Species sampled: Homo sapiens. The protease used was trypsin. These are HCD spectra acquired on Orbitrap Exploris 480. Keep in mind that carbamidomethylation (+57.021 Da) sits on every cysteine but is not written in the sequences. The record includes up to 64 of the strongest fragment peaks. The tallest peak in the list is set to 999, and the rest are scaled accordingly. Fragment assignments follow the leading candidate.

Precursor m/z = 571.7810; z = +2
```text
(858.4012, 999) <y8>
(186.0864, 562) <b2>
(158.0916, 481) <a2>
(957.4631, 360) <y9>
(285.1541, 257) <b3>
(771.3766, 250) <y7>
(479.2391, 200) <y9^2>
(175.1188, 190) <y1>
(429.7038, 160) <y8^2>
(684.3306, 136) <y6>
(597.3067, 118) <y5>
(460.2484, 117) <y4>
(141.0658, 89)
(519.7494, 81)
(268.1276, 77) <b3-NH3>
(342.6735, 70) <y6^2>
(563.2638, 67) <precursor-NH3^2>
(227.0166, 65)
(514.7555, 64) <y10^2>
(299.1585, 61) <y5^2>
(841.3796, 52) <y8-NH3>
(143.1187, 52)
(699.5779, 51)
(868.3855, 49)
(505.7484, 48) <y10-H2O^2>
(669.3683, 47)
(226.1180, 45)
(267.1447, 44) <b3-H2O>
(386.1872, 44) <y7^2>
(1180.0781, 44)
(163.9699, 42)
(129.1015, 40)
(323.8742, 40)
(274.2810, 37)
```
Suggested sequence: NAVSSSHGLDR
Certainty: 0.99
Modifications: none
Chemical formula: C45H75N17O18
Theoretical neutral mass: 1141.5476 Da
Error: -0.1 ppm
Share of listed intensity explained: 86%
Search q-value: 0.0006
Termini: one end was not made by the enzyme
Order not fixed by the main ion series: G8-D10